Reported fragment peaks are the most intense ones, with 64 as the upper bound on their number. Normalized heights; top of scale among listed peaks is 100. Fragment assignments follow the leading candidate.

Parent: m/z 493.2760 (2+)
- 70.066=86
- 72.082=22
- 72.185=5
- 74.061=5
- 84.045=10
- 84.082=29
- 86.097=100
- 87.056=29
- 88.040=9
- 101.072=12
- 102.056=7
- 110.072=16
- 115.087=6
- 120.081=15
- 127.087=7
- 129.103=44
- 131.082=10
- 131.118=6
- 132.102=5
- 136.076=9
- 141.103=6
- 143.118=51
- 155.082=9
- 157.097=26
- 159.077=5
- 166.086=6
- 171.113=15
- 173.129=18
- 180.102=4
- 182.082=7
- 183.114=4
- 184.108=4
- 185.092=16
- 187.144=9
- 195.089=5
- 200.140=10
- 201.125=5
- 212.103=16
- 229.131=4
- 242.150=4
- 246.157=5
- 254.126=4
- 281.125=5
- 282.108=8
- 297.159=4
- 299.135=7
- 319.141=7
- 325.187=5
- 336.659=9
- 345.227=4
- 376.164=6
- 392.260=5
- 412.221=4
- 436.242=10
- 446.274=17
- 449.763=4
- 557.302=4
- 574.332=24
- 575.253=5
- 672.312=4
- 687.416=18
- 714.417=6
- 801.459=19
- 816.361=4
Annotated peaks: 246.157 is y2 | 345.227 is y3 | 446.274 is y4 | 574.332 is y5 | 687.416 is y6 | 801.459 is y7 | 449.763 is y8(2+) | 185.092 is b2 | 299.135 is b3 | 412.221 is b4 | 229.131 is y2-NH3 | 557.302 is y5-NH3 | 281.125 is b3-H2O | 282.108 is b3-NH3 | 157.097 is a2 | 173.129 is internal TV-CO | 183.114 is internal TV-H2O | 184.108 is internal PN-CO | 201.125 is internal TV | 212.103 is internal PN | 242.150 is internal LQ | 325.187 is internal PNL | 70.066 is immonium P | 72.082 is immonium V | 74.061 is immonium T | 84.045 is immonium Q-NH3 | 86.097 is immonium L/I | 87.056 is immonium N | 101.072 is immonium Q
What it could be: {"SPNLQTVRA": "firm"}
Theoretical neutral mass: 984.5352 Da; Precursor mass error: +2.2 ppm; Explained intensity: 58%; Backbone bonds with an ion: 7 of 8; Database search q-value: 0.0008; Protein match: Large ribosomal subunit protein bL28 (rpmB, A0A0K2GBJ7); Cleavage: one end was not made by the enzyme; Order taken from the database: R8-A9

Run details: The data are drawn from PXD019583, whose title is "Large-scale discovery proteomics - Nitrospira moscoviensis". The sample under study is from Nitrospira moscoviensis. Conditions of this sample: strain: M-1; genome: NZ_CP011801.1; material: cells; medium: NOB mineral salts medium with nitrite; setting: membrane bioreactor, steady state; extract: membrane protein fraction (DDM solubilised). Proteins were proteolysed with chymotrypsin. The mass spectrometer was Q Exactive.